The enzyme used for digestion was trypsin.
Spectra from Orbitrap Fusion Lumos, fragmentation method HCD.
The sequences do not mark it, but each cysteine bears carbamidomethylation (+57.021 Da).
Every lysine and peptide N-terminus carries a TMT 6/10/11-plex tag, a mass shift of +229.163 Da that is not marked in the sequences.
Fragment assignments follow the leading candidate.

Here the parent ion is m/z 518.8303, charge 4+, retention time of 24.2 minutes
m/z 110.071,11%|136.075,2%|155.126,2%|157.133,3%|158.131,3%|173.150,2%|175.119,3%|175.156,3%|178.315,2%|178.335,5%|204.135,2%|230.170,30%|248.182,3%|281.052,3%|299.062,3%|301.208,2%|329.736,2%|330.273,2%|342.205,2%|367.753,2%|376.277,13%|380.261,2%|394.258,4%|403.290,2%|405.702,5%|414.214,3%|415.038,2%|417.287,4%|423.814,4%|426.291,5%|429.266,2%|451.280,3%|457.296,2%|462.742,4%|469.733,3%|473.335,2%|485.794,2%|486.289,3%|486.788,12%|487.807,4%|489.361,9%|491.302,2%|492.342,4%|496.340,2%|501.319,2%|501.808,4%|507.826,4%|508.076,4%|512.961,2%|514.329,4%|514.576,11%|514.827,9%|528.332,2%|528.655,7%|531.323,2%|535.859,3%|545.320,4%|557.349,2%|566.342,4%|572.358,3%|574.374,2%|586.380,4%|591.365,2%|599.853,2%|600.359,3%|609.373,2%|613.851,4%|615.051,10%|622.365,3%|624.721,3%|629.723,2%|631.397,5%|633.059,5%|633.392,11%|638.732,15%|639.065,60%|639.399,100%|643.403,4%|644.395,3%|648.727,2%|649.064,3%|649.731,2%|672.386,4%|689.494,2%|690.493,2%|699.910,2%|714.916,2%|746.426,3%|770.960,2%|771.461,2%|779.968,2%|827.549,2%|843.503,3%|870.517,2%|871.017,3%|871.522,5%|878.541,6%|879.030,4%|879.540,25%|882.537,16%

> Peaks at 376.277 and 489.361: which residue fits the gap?
Gap 113.084: leucine or isoleucine (L/I), residue mass 113.084.

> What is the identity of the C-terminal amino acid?
Lysine, symbol K.

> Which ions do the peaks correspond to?
376.277 [y1], 489.361 [y2], 423.814 [y3++], 492.342 [y4++], 535.859 [y5++], 586.380 [y6++], 643.403 [y7++], 429.266 [y7+++], 591.365 [y9+++], 301.208 [b1], 329.736 [b2++], 394.258 [b3++], 451.280 [b4++], 501.808 [b5++], 545.320 [b6++], 613.851 [b7++], 528.655 [b8+++], 566.342 [b9+++], 514.329 [precursor-H2O++++], 514.576 [precursor-NH3++++], 110.071 [immonium H], 230.170 [cleaved tag], 514.827 [precursor-NH3++++ 13C]

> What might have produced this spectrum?
AKENTSHKIK
Match probability: 99%
Competing matches: none

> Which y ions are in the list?
y1, y2, y3, y4, y5, y6, y7 and y9.